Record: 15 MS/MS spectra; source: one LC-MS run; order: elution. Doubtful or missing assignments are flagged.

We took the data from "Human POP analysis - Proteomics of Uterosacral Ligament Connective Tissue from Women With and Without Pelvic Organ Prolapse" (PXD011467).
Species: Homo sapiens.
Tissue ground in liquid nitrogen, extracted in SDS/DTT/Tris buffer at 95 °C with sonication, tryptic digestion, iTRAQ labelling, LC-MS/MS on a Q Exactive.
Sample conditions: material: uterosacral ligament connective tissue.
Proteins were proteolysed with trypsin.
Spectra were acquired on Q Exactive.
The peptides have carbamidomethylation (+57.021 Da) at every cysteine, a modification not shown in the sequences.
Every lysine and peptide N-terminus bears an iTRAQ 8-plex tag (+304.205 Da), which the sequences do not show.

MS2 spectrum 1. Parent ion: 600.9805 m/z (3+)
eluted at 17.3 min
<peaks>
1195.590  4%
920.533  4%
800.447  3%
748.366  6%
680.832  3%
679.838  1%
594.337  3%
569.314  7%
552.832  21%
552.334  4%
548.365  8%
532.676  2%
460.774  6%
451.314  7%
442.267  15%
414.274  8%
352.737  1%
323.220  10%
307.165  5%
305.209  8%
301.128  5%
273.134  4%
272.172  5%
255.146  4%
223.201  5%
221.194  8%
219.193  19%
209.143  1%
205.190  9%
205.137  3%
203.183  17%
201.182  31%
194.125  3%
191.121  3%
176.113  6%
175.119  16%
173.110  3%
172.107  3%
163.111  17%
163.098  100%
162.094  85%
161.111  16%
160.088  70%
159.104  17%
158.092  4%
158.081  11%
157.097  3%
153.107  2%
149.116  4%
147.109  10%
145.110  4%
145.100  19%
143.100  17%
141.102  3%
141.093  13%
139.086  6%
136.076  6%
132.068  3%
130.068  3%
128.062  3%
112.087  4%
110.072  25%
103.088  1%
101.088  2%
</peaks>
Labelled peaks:
175.119: y1 +R
272.172: y2 +P
352.737: y3^2 +K
920.533: y5 +SE
460.774: y5^2
1195.590: y7 +CD
679.838: y8^2 +Y
442.267: b1 +H
158.092: y1-17
255.146: y2-17
414.274: a1
110.072: immonium H
112.087: immonium R-17
136.076: immonium Y
305.209: cleaved tag
Rank 1: HYCDSEKPR selected as M+1 [probable]
Bonds covered: 6 of 8
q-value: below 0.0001
Protein match: Testin (TES, Q9UGI8)

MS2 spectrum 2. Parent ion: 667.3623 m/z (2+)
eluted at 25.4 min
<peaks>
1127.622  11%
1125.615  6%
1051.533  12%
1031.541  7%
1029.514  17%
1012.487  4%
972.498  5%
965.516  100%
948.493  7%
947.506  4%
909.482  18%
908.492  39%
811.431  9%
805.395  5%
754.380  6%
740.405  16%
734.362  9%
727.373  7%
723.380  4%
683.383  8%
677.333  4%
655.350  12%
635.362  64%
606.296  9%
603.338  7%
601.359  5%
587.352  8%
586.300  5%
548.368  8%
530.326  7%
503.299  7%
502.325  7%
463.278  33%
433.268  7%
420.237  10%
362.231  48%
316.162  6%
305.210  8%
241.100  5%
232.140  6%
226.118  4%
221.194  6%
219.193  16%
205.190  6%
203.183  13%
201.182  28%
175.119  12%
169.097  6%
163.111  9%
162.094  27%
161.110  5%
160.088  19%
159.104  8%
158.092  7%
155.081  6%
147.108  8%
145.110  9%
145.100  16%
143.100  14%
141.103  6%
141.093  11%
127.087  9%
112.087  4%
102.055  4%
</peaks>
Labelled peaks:
175.119: y1 +R
232.140: y2 +G
503.299: y5 +GLT
972.498: y10
362.231: b1 +G
530.326: b3 +PA
587.352: b4 +G
158.092: y1-17
316.162: y3-17
683.383: y7-64
740.405: y8-64
502.325: a3
635.362: precursor-64^2
112.087: immonium R-17
Rank 1: GPAGPM[Oxidation]GLTGR [possible]; alternatively GPAGP[Oxidation]MGLTGR [unlikely]
These differ only in where the modification sits.

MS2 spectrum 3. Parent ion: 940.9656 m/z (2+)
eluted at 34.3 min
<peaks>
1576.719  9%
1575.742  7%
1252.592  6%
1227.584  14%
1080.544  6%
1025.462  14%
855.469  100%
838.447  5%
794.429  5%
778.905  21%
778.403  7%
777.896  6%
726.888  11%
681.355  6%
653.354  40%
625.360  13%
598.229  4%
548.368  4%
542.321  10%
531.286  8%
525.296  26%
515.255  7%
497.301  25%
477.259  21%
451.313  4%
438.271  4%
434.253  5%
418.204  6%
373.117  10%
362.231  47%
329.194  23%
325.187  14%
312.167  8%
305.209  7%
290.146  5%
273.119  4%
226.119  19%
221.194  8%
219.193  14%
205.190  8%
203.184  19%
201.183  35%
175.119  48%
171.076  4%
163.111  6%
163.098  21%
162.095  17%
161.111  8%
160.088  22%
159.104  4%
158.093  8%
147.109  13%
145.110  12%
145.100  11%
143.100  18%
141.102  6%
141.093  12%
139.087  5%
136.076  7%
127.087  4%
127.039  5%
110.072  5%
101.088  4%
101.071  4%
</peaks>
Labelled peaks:
175.119: y1 +R
290.146: y2 +D
418.204: y3 +Q
531.286: y4 +I
855.469: y7 +PQV
1227.584: y10 +PCD
362.231: b1 +G
525.296: b2 +Y
653.354: b3 +Q
1025.462: b6 +PCD
158.093: y1-17
273.119: y2-17
838.447: y7-17
497.301: a2
625.360: a3
226.119: int QP
325.187: int PQV
373.117: int PCD
438.271: int PQVI
598.229: int PCDPQ
681.355: int PQVIQD
101.071: immonium Q
136.076: immonium Y
Rank 1: GYQPCDPQVIQDR selected as M+1 [confident]
Bonds covered: 8 of 12
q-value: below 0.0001
Protein match: Spectrin beta chain, erythrocytic (SPTB, P11277)

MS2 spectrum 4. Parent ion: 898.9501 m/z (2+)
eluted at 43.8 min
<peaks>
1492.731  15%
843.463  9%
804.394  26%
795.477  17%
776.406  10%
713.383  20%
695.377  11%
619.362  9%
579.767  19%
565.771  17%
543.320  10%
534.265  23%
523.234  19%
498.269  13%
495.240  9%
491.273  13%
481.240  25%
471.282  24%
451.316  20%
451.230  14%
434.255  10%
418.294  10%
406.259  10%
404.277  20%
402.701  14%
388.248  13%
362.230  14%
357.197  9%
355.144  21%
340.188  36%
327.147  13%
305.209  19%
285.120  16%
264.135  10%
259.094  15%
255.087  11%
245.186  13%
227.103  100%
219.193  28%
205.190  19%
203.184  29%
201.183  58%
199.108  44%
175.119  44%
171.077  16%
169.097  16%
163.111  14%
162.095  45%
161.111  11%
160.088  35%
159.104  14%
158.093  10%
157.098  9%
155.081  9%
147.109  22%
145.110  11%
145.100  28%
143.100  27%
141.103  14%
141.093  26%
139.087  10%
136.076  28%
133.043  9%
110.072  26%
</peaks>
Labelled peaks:
245.186: y2 +LL
471.282: y4 +PE
406.259: b1 +T
543.320: b2 +H
804.394: b4 +TC
579.767: b7^2 +PPC
776.406: a4
110.072: immonium H
133.043: immonium C(cam)
Rank 1: THTCPPCPAPELL [likely]

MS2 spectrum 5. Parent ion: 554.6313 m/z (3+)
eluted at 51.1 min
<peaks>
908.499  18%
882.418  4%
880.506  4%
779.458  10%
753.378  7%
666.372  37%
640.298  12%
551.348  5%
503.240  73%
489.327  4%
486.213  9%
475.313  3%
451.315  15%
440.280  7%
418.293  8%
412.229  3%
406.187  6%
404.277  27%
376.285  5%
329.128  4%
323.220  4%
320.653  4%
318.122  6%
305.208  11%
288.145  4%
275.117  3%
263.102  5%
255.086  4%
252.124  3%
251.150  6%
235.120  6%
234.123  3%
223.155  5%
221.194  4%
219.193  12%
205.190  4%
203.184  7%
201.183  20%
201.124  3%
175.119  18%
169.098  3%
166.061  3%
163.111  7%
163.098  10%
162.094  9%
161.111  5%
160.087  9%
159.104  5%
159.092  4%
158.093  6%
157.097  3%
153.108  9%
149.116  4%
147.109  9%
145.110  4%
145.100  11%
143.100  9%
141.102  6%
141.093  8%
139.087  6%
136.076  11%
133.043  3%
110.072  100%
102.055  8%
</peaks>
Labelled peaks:
175.119: y1 +R
406.187: y3 +AC
503.240: y4 +P
252.124: y4^2
640.298: y5 +H
320.653: y5^2
753.378: y6 +L
882.418: y7 +E
404.277: b1 +V
551.348: b2 +F
666.372: b3 +D
779.458: b4 +L
908.499: b5 +E
158.093: y1-17
318.122: y2-17
486.213: y4-17
376.285: a1
880.506: a5
141.102: int PA-28
169.098: int PA
223.155: int LH-28
235.120: int HP
251.150: int LH
263.102: int FD
329.128: int PAC
102.055: immonium E
110.072: immonium H
133.043: immonium C(cam)
Rank 1: VFDLELHPACR selected as M+1 [confident]
Bonds covered: 9 of 10
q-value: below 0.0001
Protein match: Procollagen C-endopeptidase enhancer 1 (PCOLCE, Q15113)

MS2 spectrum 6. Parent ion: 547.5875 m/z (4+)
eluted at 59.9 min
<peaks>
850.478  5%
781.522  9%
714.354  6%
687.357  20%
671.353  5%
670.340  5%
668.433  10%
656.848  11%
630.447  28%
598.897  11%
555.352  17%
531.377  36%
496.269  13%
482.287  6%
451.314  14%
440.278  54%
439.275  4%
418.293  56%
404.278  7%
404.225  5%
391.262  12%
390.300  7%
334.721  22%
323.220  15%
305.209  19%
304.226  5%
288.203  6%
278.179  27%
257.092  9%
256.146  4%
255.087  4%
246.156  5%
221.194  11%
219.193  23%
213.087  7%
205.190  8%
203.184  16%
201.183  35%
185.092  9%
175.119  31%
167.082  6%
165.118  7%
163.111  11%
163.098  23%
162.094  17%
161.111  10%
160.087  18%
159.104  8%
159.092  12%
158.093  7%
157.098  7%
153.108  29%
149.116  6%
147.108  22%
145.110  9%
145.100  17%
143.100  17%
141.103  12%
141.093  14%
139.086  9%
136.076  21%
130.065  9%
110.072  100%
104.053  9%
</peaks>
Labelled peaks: -
Rank 1: none found

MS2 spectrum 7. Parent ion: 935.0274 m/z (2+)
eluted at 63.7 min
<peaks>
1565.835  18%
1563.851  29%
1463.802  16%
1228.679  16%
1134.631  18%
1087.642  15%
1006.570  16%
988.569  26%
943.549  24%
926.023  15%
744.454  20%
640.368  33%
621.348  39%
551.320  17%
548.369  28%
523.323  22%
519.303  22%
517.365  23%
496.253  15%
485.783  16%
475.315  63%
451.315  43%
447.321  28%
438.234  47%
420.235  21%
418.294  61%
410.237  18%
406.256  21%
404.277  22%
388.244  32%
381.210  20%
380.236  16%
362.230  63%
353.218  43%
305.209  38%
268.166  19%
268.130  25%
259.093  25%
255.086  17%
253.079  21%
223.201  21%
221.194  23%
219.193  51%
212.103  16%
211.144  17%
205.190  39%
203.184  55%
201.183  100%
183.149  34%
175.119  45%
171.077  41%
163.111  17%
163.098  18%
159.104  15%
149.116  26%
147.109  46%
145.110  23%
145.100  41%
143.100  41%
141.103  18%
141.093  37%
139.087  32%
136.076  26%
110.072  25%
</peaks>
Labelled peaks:
175.119: y1 +R
496.253: y4 +FSS
1006.570: y9
1134.631: y10 +Q
406.256: b1 +T
621.348: b3 +TN
988.569: y9-18
926.023: precursor-17^2
Rank 1: TTNIQGINLLFSSR selected as M+1 [likely]

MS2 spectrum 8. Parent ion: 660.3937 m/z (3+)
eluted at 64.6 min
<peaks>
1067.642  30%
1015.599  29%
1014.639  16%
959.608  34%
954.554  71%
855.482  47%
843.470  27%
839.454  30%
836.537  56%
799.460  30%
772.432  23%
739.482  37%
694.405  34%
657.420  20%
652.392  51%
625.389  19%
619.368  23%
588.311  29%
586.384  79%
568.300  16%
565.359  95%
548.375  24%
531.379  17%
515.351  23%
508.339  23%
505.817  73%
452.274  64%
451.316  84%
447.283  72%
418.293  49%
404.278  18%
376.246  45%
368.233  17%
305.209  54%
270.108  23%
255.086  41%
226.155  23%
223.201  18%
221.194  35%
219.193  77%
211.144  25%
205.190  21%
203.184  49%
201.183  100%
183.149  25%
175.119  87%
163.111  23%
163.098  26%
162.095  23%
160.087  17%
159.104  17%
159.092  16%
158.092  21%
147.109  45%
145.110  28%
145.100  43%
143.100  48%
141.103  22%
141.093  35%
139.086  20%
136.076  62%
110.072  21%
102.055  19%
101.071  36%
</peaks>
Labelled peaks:
451.316: y1 +K
508.339: y2 +G
565.359: y3 +G
652.392: y4 +S
799.460: y5 +F
515.351: b2 +PL
586.384: b3 +A
855.482: b6 +PDG
954.554: b7 +V
1067.642: b8 +L
270.108: int PDG
305.209: cleaved tag
Rank 1: PLAPDGVLLFSGGK [confident]
Bonds covered: 10 of 13
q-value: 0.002
Protein match: Basement membrane-specific heparan sulfate proteoglycan core protein (HSPG2, P98160)

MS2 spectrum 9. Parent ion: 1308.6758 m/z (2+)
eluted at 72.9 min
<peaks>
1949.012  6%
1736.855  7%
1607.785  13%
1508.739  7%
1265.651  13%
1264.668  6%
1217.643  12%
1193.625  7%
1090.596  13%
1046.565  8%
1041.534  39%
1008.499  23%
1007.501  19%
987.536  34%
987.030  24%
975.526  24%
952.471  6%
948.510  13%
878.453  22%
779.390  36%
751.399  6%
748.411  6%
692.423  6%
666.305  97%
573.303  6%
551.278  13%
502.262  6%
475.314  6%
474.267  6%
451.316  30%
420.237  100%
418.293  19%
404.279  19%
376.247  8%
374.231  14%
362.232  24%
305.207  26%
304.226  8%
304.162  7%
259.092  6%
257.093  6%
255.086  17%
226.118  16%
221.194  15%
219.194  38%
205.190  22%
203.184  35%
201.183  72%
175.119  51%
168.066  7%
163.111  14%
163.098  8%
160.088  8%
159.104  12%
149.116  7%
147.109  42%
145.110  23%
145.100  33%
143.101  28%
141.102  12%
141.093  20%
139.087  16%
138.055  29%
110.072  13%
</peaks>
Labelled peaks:
175.119: y1 +R
304.162: y2 +E
474.267: y4 +AV
975.526: y8
1046.565: y9 +A
1193.625: y10 +F
1264.668: y11 +A
1508.739: y13 +N[Deamidated]E
1607.785: y14 +V
1949.012: y17 +LVE
420.237: b1 +D
551.278: b2 +M
666.305: b3 +D
779.390: b4 +L
878.453: b5 +V
1007.501: b6 +E
1736.855: b13
751.399: a4
502.262: int PQYL
573.303: int PQYLA
1008.499: b6 13C
Rank 1: DMDLVEVN[Deamidated]EAFAPQYLAVER selected as M+2 [probable]
Bonds covered: 15 of 19
Protein match: 3-ketoacyl-CoA thiolase, mitochondrial (ACAA2, P42765)

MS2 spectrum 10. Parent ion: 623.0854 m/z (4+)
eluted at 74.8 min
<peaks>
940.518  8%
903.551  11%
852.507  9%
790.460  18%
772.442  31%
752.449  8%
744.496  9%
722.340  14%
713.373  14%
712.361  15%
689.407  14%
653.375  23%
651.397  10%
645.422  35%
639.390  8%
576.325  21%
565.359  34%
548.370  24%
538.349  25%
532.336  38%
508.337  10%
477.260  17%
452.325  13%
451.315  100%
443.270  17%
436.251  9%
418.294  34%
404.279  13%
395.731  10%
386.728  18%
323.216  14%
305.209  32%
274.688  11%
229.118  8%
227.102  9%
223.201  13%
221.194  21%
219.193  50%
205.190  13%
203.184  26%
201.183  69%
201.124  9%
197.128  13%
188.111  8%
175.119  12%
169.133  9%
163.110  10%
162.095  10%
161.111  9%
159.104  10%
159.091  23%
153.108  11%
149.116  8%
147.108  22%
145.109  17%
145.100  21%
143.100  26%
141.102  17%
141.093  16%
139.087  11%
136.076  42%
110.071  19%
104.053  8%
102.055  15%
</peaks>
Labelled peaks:
451.315: y1 +K
538.349: y2 +S
653.375: y3 +D
752.449: y4 +V
418.294: b1 +L
532.336: b2 +N
645.422: b3 +L
744.496: b4 +V
102.055: immonium E
104.053: immonium M
136.076: immonium Y
Rank 1: LNLVNMNNIENYVDSK selected as M+1 [unlikely]; alternatively LNLVNMN[Deamidated]NIENYVDSK [unlikely]; alternatively LNLVNMNN[Deamidated]IENYVDSK [unlikely]; alternatively LNLVNMNNIEN[Deamidated]YVDSK [unlikely]
Either deamidation, or the instrument picked a heavier isotope.
Protein match: Fibroleukin (FGL2, Q14314)

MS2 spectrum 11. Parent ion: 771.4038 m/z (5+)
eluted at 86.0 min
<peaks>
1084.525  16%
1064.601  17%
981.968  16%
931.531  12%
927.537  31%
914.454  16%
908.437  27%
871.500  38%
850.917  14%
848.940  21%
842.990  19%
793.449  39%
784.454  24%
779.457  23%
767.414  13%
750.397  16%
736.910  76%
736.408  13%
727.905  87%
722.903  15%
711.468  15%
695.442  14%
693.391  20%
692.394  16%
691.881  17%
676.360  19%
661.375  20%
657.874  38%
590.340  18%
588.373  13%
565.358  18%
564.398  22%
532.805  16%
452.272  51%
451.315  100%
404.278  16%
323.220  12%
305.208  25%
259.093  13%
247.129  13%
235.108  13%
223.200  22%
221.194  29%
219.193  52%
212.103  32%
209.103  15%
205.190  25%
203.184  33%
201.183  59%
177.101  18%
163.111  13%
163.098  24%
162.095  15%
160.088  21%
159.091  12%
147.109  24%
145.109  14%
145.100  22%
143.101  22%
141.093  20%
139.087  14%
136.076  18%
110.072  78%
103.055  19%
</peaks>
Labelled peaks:
451.315: y1 +K
564.398: y2 +L
711.468: y3 +F
927.537: y5 +SE
1064.601: y6 +H
532.805: y6^2
676.360: y9^2 +SEA
850.917: y12^2 +DSF
908.437: y13^2 +D
981.968: y14^2 +F
452.272: b1 +F
565.358: b2 +I
767.414: b4 +SD
657.874: b6^2 +KD
693.391: b7^2 +A
736.910: b8^2 +S
793.449: b9^2 +I
842.990: b10^2 +V
871.500: b11^2 +G
727.905: b8-18^2
784.454: b9-18^2
209.103: int AH
235.108: int SF
110.072: immonium H
305.208: cleaved tag
Rank 1: FISDKDASIVGFFDDSFSEAHSEFLK selected as M+2 [confident]
Bonds covered: 18 of 25
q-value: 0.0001
Protein match: Protein disulfide-isomerase A3 (PDIA3, P30101)

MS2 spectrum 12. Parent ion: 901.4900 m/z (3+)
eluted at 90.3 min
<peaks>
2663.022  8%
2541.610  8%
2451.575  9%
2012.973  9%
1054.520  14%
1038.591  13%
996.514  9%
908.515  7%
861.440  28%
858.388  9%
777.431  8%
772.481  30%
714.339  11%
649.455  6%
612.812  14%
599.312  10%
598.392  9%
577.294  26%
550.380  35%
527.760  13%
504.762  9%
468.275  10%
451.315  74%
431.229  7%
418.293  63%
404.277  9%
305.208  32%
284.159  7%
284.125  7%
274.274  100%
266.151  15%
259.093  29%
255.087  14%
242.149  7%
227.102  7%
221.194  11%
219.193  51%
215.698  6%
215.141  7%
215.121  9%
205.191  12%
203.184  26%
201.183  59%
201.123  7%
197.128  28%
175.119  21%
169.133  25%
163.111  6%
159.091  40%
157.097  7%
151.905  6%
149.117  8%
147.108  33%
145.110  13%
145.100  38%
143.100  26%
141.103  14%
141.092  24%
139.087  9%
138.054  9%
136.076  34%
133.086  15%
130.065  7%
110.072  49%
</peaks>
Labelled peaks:
451.315: y1 +K
550.380: y2 +V
649.455: y3 +V
468.275: b1 +Y
599.312: b2 +M
714.339: b3 +N[Deamidated]
858.388: b5 +SG
1054.520: b7 +PV
136.076: immonium Y
159.091: immonium W
Rank 1: YMN[Deamidated]SGPVVAMVWEGLNVVK [probable]
Bonds covered: 8 of 18
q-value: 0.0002

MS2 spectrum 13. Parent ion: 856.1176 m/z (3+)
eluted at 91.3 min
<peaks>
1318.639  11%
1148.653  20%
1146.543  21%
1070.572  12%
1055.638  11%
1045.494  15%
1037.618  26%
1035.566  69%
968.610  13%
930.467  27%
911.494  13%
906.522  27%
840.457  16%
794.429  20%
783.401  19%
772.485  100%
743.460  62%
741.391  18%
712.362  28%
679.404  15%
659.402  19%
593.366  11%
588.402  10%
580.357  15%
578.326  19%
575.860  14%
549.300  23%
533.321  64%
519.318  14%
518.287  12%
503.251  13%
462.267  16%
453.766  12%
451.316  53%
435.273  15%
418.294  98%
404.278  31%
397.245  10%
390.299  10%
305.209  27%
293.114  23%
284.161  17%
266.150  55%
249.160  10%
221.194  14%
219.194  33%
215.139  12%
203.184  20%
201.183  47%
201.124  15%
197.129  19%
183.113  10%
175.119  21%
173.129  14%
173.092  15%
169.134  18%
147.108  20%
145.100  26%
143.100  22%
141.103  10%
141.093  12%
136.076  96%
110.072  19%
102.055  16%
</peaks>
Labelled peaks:
175.119: y1 +R
462.267: y4 +STV
549.300: y5 +S
712.362: y6 +Y
783.401: y7 +A
930.467: y8 +F
1045.494: y9 +D
1146.543: y10 +T
404.278: b1 +V
533.321: b2 +E
743.460: b4 +PL
906.522: b5 +Y
1035.566: b6 +E
1148.653: b7 +L
266.150: y5-18^2
503.251: int EPLY
102.055: immonium E
136.076: immonium Y
Rank 1: VEPLYELVTATDFAYSSTVR selected as M+1 [confident]
Bonds covered: 14 of 19
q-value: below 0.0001
Protein match: Complement component C8 beta chain (C8B, P07358)

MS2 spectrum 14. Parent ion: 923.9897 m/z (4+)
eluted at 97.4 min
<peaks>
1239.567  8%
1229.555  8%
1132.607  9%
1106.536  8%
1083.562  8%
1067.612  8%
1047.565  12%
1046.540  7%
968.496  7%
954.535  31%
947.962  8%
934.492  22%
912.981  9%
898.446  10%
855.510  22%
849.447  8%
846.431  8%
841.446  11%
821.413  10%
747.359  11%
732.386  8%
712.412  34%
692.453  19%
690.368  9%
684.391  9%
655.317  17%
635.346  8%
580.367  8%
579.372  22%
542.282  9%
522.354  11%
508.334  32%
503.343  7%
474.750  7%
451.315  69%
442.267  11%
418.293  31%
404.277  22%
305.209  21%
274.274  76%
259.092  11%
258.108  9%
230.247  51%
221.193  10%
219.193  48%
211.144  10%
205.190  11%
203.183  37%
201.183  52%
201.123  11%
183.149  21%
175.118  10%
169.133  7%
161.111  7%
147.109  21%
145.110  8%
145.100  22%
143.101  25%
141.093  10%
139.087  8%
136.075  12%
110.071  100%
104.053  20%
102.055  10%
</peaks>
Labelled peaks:
175.118: y1 +R
712.412: y7
841.446: y8 +E
954.535: y9 +I
1067.612: y10 +L
1132.607: b8
635.346: b9^2 +H
102.055: immonium E
104.053: immonium M
110.071: immonium H
305.209: cleaved tag
Rank 1: EGISQEALHTQM[Oxidation]LTAVQEISHLIEPLANAAR selected as M+2 [possible]

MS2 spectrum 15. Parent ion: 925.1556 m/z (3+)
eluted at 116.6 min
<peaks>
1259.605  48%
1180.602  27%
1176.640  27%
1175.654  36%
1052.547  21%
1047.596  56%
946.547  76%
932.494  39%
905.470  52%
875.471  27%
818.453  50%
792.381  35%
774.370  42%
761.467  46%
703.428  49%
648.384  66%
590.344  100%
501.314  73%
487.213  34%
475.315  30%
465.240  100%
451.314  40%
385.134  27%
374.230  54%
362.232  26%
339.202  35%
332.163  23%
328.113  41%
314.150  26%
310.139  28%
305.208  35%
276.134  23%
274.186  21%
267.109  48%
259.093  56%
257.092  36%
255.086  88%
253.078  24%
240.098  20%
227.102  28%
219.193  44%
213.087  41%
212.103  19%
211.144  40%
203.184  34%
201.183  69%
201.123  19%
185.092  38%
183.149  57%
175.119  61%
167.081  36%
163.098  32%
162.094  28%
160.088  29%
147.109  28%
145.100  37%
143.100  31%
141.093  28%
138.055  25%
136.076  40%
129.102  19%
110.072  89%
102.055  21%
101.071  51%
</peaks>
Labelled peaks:
175.119: y1 +R
274.186: y2 +V
501.314: y5 +GGL
648.384: y6 +F
761.467: y7 +L
946.547: y9 +GQ
1047.596: y10 +T
1175.654: y11 +Q
362.232: b1 +G
475.315: b2 +L
590.344: b3 +D
703.428: b4 +L
818.453: b5 +N[Deamidated]
875.471: b6 +G
932.494: b7 +G
1259.605: b10 +PDD
212.103: int GGP
328.113: int PDD
339.202: int PLQ
385.134: int GPDD
101.071: immonium Q
Rank 1: GLDLN[Deamidated]GGPDDPLQQTGQLFGGLVR selected as M+1 [probable]
Bonds covered: 16 of 23
Protein match: Band 3 anion transport protein (SLC4A1, P02730)